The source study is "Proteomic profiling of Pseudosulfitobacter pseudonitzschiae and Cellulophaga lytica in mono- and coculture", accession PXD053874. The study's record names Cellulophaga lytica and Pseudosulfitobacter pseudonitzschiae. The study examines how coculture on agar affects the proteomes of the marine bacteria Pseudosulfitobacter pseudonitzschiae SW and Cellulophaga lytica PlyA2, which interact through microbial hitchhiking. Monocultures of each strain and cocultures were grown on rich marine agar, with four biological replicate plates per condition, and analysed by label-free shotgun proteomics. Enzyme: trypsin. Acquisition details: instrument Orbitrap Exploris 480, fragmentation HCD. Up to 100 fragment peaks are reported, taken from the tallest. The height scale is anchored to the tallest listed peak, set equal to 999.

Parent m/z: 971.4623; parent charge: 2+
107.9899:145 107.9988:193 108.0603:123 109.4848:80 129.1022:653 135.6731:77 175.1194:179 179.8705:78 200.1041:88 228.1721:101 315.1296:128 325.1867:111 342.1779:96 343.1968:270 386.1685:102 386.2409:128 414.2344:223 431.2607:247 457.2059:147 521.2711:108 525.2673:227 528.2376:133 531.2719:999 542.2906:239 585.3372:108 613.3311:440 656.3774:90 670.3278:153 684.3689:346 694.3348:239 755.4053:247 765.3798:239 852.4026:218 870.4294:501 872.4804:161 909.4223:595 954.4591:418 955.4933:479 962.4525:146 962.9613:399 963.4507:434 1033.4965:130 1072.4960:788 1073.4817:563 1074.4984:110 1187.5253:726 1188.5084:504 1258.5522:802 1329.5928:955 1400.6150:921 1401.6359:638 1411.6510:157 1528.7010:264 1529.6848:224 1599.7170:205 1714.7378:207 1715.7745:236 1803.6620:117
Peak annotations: 531.2719: y5, 1329.5928: y13, 1400.6150: y14, 1258.5522: y12, 1072.4960: y10, 1187.5253: y11, 909.4223: y9, 1073.4817: b11-NH3, 870.4294: b9, 613.3311: b6, 962.9613: parent-NH3++, 684.3689: b7, 343.1968: b3, 1528.7010: y15, 755.4053: b8, 542.2906: b5, 694.3348: y6, 765.3798: y7, 525.2673: b5-NH3, 414.2344: b4, 852.4026: y8, 1714.7378: y17, 1599.7170: y16, 175.1194: y1, 1411.6510: b14, 962.4525: parent-H2O++, 528.2376: y10-NH3++, 1033.4965: b10, 386.2409: a4, 315.1296: internal-DAQ, 325.1867: b3-H2O, 585.3372: a6, 386.1685: internal-DAQA, 228.1721: b2, 342.1779: internal-AQAA, 656.3774: a7, 200.1041: internal-AQ
Likeliest peptide: KVDAQAAADYGSAYPMGAR (prob. 99%)
Mods: none; Formula: C83H128N24O28S; Theoretical neutral mass: 1940.9051 Da; Protein's organism: Cellulophaga lytica; Precursor neutral mass: 1940.910 Da; Residues the ladder does not order: K1-V2, P15-A18